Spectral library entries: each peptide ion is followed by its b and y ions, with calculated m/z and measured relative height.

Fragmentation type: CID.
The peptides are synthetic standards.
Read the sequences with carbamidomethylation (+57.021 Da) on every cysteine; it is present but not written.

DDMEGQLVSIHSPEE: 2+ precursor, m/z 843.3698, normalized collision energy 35
374.156 | 4.0 y3
461.188 | 5.0 y4
491.144 | 3.0 b4
598.247 | 22.0 y5
662.823 | 3.0 y12^2+
676.224 | 6.0 b6
705.322 | 2.0 b13^2+
711.331 | 9.0 y6
728.343 | 4.0 y13^2+
769.843 | 11.0 b14^2+
789.308 | 18.0 b7
798.363 | 100.0 y7
888.377 | 46.0 b8
897.431 | 22.0 y8
975.409 | 5.0 b9
1010.515 | 14.0 y9
1088.493 | 6.0 b10
1138.574 | 2.0 y10
1195.595 | 11.0 y11
1225.552 | 6.0 b11
1312.584 | 4.0 b12
1324.638 | 2.0 y12

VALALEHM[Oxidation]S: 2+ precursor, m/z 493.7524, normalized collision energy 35
171.113 | 29.0 b2
253.085 | 8.0 y2
284.197 | 32.0 b3
316.639 | 2.0 y5^2+
352.158 | 2.0 y6^2+
355.234 | 41.0 b4
367.713 | 2.0 b7^2+
390.144 | 25.0 y3
408.700 | 91.0 y7^2+
441.231 | 49.0 b8^2+
444.218 | 5.0 y8^2+
468.318 | 46.0 b5
519.187 | 69.0 y4
597.361 | 15.0 b6
632.271 | 100.0 y5
703.308 | 97.0 y6
734.420 | 11.0 b7
816.392 | 93.0 y7
881.455 | 3.0 b8
887.429 | 10.0 y8

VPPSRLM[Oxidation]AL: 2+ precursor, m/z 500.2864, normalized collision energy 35
197.128 | 17.0 b2
350.174 | 2.0 y3
399.221 | 6.0 b7^2+
402.226 | 15.0 y7^2+
434.739 | 11.0 b8^2+
450.752 | 100.0 y8^2+
537.314 | 1.0 b5
650.398 | 1.0 b6
706.392 | 1.0 y6
797.434 | 2.0 b7
803.444 | 81.0 y7

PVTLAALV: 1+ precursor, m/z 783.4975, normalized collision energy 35
298.176 | 3.0 b3
411.260 | 6.0 b4
482.297 | 15.0 b5
486.329 | 2.0 y5
553.334 | 71.0 b6
587.376 | 4.0 y6
666.419 | 100.0 b7

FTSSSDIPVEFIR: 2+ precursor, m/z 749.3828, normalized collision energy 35
249.123 | 2.0 b2
288.203 | 2.0 y2
423.187 | 1.0 b4
435.271 | 6.0 y3
510.219 | 2.0 b5
538.293 | 1.0 y9^2+
564.314 | 6.0 y4
625.246 | 11.0 b6
663.382 | 2.0 y5
675.849 | 4.0 y12^2+
738.330 | 35.0 b7
760.435 | 100.0 y6
835.383 | 1.0 b8
873.519 | 14.0 y7
934.452 | 3.0 b9
988.546 | 13.0 y8
1063.494 | 3.0 b10
1075.578 | 10.0 y9
1162.610 | 6.0 y10
1210.563 | 2.0 b11
1249.642 | 10.0 y11
1323.647 | 4.0 b12

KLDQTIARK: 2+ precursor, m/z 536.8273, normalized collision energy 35
242.186 | 3.1 b2
243.140 | 4.7 b4^2+
244.171 | 7.8 y4^2+
303.214 | 3.1 y2
350.205 | 1.6 b6^2+
357.213 | 12.5 b3
358.724 | 4.7 y6^2+
374.251 | 4.7 y3
416.238 | 9.4 y7^2+
463.775 | 23.4 b8^2+
472.780 | 100.0 y8^2+
485.272 | 6.2 b4
487.335 | 7.8 y4
586.320 | 1.6 b5
588.383 | 9.4 y5
699.404 | 4.7 b6
716.441 | 18.8 y6
770.441 | 3.1 b7
831.468 | 17.2 y7
926.542 | 6.2 b8
944.552 | 18.8 y8